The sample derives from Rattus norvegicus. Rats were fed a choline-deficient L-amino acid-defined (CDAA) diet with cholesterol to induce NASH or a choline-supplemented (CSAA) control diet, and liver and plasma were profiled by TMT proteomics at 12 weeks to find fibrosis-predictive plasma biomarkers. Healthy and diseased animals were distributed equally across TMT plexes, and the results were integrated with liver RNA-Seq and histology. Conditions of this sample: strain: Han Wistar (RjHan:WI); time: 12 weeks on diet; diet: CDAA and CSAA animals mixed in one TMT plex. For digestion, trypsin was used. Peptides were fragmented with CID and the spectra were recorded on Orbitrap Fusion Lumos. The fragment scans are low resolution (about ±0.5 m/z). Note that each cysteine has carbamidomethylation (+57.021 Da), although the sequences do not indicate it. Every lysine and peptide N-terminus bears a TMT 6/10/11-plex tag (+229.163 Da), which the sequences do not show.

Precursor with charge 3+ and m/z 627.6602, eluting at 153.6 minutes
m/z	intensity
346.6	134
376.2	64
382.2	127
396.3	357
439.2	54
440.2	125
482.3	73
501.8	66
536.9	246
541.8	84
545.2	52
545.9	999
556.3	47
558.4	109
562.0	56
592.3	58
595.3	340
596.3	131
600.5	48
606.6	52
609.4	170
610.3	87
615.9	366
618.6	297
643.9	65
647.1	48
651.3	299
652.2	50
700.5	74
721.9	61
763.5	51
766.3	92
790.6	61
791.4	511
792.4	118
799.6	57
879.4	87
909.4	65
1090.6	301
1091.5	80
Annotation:
ion	m/z
b4++	346.6
b5++	396.3
y3+	439.2
y7++	440.2
b2+	482.3
b7++	501.8
y9-H2O++	536.9
y9++	545.9
b8++	558.4
b3+ or y10++	595.3
b9++	615.9
y11++	643.9
y5+	651.3
y5+ 13C	652.2
y12++	700.5
b11++	721.9
y6+	766.3
b5+	791.4
b5+ 13C	792.4
y7+	879.4
y9+	1090.6
y9+ 13C	1091.5
Interpretation: N[Deamidated]HLPVPNLDPDTYR, 98%
PTMs: deamidation on N1
Molecular formula: C81[13C]4H130N21[15N]O26
Backbone bonds with an ion: 8 of 13
Precursor neutral mass: 1879.959 Da